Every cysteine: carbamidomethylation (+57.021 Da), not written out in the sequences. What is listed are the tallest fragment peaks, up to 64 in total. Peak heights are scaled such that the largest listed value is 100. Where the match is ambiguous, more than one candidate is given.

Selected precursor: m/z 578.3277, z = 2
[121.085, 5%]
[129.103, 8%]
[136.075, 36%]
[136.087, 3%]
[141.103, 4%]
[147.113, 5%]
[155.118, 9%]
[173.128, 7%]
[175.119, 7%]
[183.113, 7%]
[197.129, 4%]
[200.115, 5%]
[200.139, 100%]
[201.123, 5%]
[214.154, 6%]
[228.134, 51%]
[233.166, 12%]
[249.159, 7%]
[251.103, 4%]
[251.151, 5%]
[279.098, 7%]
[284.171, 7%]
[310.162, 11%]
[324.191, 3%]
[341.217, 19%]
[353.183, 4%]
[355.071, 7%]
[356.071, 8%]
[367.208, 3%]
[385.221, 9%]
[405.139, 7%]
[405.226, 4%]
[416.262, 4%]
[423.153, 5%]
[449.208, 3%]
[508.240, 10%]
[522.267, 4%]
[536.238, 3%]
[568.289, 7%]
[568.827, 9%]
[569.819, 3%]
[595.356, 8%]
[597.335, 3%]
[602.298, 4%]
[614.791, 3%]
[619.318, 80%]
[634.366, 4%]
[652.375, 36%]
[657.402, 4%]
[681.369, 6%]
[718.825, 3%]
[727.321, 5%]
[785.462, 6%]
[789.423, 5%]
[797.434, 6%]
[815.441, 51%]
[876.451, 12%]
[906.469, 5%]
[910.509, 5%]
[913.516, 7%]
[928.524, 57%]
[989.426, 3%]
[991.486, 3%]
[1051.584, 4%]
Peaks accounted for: 200.139 [a(2)+], 928.524 [y(8)+], 815.441 [y(7)+], 228.134 [b(2)+], 136.075 [immonium Y], 652.375 [y(6)+], 341.217 [b(3)+], 385.221 [y(3)+], 595.356 [y(5)+], 129.103 [y(1)-H2O+], 797.434 [y(7)-H2O+], 910.509 [y(8)-H2O+], 251.151 [int(LH)], 147.113 [y(1)+], 405.226 [int(GPLH)], 634.366 [y(6)-H2O+], 324.191 [b(3)-NH3+], 367.208 [y(3)-H2O+], 569.819 [p-NH3++]
Rank 1: NILYGPLHTK - very high
PTMs: none | Elemental formula: C54H86N14O14 | Mass error: -3.4 ppm | Explained intensity: 55% | Cleavages seen: 6 of 9 | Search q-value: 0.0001 | Neutral mass: 1154.641 Da
Apparently also in the isolation window: YDSGIPPYSR, charge 2, m/z 577.78; its peaks: 175.119 [y(1)+], 279.098 [b(2)+], 423.153 [b(4)+], 522.267 [y(4)+], 536.238 [b(5)+], 619.318 [y(5)+], 789.423 [y(7)+], 876.451 [y(8)+], 991.486 [y(9)+]

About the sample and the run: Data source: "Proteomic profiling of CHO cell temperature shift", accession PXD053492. The biological material was derived from Cricetulus griseus. Sample conditions: strain: CHO-K1 (monoclonal antibody producing); material: cells; medium: SFM-II; treatment: 37 °C (no shift). Digestion protease: trypsin. These are HCD spectra acquired on Orbitrap Eclipse.